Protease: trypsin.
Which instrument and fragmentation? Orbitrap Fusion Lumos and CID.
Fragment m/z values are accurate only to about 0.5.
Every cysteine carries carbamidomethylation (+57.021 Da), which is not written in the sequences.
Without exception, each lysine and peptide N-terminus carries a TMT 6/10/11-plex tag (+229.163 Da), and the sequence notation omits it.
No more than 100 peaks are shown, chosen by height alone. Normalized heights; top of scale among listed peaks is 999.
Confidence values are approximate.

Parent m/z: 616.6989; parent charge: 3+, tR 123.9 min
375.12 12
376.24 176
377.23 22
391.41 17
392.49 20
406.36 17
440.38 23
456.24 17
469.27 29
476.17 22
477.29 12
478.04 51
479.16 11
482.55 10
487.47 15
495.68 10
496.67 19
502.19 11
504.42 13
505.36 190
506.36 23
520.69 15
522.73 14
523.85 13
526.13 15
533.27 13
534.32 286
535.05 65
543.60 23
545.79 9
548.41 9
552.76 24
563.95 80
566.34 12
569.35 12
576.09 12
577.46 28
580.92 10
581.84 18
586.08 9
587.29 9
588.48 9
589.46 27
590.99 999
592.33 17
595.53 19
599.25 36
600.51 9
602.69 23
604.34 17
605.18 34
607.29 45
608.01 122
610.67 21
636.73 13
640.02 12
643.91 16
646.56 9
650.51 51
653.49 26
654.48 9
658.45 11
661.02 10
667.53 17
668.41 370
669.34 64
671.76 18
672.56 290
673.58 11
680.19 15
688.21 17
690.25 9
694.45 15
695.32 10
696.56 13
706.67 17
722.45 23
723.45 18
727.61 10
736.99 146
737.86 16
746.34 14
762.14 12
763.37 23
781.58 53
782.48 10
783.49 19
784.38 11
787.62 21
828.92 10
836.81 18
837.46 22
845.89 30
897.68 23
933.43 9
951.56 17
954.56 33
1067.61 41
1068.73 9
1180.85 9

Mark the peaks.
{"376.24": "y1", "377.23": "y1 13C", "440.38": "b6-H2O++", "478.04": "b7++", "505.36": "y2", "506.36": "y2 13C", "534.32": "b8++", "590.99": "b9++", "668.41": "y3", "669.34": "y3 13C", "672.56": "b10++", "781.58": "y4", "782.48": "y4 13C", "897.68": "b6", "954.56": "b7", "1067.61": "b8", "1068.73": "b8 13C"}

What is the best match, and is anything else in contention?
EPLNTIGLIYEK
ID confidence: 0.99